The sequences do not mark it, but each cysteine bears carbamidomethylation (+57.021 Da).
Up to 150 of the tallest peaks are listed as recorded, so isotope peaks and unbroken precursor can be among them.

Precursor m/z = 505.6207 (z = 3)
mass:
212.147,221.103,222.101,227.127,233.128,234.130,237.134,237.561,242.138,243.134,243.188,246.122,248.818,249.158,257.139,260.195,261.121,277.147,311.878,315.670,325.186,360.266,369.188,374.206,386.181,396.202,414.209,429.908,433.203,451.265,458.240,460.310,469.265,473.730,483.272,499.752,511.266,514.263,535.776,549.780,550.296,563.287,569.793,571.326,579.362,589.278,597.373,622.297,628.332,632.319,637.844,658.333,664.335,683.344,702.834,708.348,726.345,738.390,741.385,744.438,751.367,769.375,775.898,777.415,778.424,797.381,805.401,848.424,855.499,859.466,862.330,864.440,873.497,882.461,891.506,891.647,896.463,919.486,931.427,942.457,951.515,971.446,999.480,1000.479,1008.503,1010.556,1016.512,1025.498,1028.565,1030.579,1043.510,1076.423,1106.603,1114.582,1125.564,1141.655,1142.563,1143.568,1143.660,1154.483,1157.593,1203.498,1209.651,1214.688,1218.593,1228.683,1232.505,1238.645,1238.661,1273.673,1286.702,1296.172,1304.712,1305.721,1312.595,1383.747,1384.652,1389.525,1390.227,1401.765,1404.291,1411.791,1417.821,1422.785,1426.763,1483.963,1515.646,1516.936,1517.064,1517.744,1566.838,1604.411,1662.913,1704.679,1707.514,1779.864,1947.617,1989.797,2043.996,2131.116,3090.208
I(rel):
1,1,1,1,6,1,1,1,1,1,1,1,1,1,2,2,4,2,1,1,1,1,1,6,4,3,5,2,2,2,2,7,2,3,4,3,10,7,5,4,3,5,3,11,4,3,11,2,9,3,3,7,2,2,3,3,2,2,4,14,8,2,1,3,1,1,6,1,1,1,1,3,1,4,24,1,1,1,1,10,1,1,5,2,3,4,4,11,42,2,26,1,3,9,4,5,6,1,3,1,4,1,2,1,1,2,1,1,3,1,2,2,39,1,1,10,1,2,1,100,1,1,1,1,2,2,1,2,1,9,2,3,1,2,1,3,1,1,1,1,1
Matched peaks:
ion	m/z
int. PY-CO	233.128
int. PY-CO M+1	234.130
y2	260.195
int. PY	261.121
b3	374.206
int. FHT	386.181
int. YIH	414.209
int. HTVL	451.265
y4	460.310
int. PYIH	511.266
b9-H2O++	569.793
y9++	571.326
y5-H2O	579.362
y5	597.373
b10++	628.332
int. PYIHF	658.333
y6	744.438
int. PYIHFF	805.401
y7-H2O	873.497
y7	891.506
y8-H2O	1010.556
y8	1028.565
y9	1141.655
y10-H2O	1286.702
y10	1304.712
y10 M+1	1305.721
y11-H2O	1383.747
y11	1401.765
Sequences that fit:
  LPYIHFFHTVLK (0.99)
Mods: none
Elemental formula: C77H111N17O15
Monoisotopic mass: 1513.8446 Da
Precursor error: -2.8 ppm
Backbone bonds with an ion: 9 of 11
From protein: Protein DENND6A (Dennd6a, Q8BH65)
Neutral mass: 1513.840 Da
Order taken from the database: T9-V10, L11-K12

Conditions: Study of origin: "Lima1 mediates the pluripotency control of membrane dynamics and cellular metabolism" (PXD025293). The sample was prepared from Mus musculus. Proximity-biotinylated lysates (1 mg) digested with LysC/trypsin; biotinylated peptides enriched with anti-biotin antibody beads; C18 Stage tips; nanoElute C18 90 min gradient; timsTOF Pro positive mode PASEF. The sample: treatment: proximity-dependent biotinylation of Lima1 interactors; extract: anti-biotin antibody enrichment of biotinylated peptides. The proteins were cleaved with trypsin. Recorded on timsTOF Pro. Fragment peaks have been charge-reduced to 1+ wherever their charge could be determined.